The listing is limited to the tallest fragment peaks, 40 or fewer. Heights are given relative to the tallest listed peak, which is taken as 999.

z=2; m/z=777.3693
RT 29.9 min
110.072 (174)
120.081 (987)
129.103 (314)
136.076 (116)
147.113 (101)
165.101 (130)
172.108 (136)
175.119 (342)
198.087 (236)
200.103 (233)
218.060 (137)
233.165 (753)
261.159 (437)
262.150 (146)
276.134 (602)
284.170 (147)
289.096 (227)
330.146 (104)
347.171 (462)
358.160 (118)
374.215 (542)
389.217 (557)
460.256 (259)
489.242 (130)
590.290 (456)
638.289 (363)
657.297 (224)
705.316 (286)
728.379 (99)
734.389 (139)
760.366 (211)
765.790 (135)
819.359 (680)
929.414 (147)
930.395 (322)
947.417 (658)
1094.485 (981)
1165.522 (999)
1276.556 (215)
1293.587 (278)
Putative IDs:
1) IFQAFQNDTDAQR, probability 99%
Error: -1.9 ppm | Explained intensity: 80% | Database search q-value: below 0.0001 | Source protein: Mitogen-activated protein kinase (QR46_3126, A0A132NS91) | Position in protein: 46-58 | Order taken from the database: I1-F2, A11-Q12
Peaks accounted for:
120.081  immonium F
172.108  QA-CO internal
175.119  y_1
200.103  QA internal
233.165  a_2
261.159  b_2
276.134  FQ internal
347.171  FQA internal
374.215  y_3
389.217  b_3
460.256  b_4
489.242  y_4
590.290  y_5
638.289  y_11-H2O++
705.316  y_6
819.359  y_7
929.414  y_8-H2O
930.395  y_8-NH3
947.417  y_8
1094.485  y_9
1165.522  y_10
1276.556  y_11-NH3
1293.587  y_11

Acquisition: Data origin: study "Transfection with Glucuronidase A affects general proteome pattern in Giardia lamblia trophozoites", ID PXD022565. Taxon: Giardia duodenalis assemblage B. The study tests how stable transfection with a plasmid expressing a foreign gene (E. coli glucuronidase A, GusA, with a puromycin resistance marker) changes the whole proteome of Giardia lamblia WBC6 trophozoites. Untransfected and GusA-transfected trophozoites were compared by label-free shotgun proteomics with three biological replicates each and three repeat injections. Sample details: strain: WBC6; material: trophozoites; genotype: wild type (untransfected); medium: modified TYI-S-33. Digestion of the proteins employed trypsin. Spectra were recorded on Q Exactive HF using HCD fragmentation.